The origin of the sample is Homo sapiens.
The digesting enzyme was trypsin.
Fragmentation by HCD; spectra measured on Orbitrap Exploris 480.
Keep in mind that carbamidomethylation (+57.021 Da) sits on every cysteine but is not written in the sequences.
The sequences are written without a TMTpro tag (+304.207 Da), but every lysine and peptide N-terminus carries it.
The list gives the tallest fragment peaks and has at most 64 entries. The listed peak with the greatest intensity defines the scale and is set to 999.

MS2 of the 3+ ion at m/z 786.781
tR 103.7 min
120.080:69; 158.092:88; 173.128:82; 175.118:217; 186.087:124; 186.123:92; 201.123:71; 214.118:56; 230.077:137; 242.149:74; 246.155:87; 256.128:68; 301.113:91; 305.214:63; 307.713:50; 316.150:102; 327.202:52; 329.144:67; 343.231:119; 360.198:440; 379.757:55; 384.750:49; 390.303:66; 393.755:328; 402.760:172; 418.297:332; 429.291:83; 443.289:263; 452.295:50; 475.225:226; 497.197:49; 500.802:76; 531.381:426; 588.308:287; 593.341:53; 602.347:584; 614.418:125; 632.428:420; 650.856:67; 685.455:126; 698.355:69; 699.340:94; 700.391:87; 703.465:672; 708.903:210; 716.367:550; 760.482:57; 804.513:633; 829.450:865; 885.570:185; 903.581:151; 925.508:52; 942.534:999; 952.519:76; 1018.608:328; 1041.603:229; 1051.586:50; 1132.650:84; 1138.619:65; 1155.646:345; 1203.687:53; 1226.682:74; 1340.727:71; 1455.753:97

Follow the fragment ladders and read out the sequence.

A neutral mass of 2357.321 Da follows from the precursor at m/z 786.781 with charge 3+.

Series: y; read from: C-terminus; start: water plus a proton (19.018):
y1 175.118: +156.100 = R
y2 246.155: +71.037 = A
y3 360.198: +114.043 = N
y4 475.225: +115.027 = D
y5 588.308: +113.083 = L/I
y6 716.367: +128.059 = Q
y7 829.450: +113.083 = L/I
y8 942.534: +113.084 = L/I
y9 1041.603: +99.069 = V
y10 1155.646: +114.043 = N
y11 1226.682: +71.036 = A
y12 1340.727: +114.045 = N
y13 1455.753: +115.026 = D
Mass difference, last y ion to MH+: 902.58 = residues left unassigned

b series | from N-terminus | start H+ (1.007):
b1 418.297: +417.290 = L/I with the terminal +304.21
b2 531.381: +113.084 = L/I
b3 632.428: +101.047 = T
b4 703.465: +71.037 = A
b5 804.513: +101.048 = T
b6 903.581: +99.068 = V
b7 1018.608: +115.027 = D
b8 1132.650: +114.042 = N
b9 1203.687: +71.037 = A

For the matched peptide, ILTATVDNANVLLQIDNAR, the calculated mass is 2357.324 Da. Note that the steps do not separate L from I.

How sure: 99%
Peak assignments: 158.092 (y1-NH3) | 173.128 (int(TV-CO)) | 175.118 (y1) | 186.087 (int(NA)) | 186.123 (int(NV-CO)) | 201.123 (int(TV)) | 214.118 (int(NV)) | 230.077 (int(DN)) | 242.149 (int(LQ)) | 246.155 (y2) | 301.113 (int(DNA)) | 305.214 (tag ion) | 316.150 (int(TVD)) | 327.202 (int(NVL)) | 329.144 (int(VDN)) | 360.198 (y3) | 390.303 (a1) | 418.297 (b1) | 475.225 (y4) | 531.381 (b2) | 588.308 (y5) | 614.418 (b3-H2O) | 632.428 (b3) | 685.455 (b4-H2O) | 698.355 (y6-H2O) | 699.340 (y6-NH3) | 703.465 (b4) | 716.367 (y6) | 804.513 (b5) | 829.450 (y7) | 885.570 (b6-H2O) | 903.581 (b6) | 925.508 (y8-NH3) | 942.534 (y8) | 1018.608 (b7) | 1041.603 (y9) | 1132.650 (b8) | 1138.619 (y10-NH3) | 1155.646 (y10) | 1203.687 (b9) | 1226.682 (y11) | 1340.727 (y12) | 1455.753 (y13)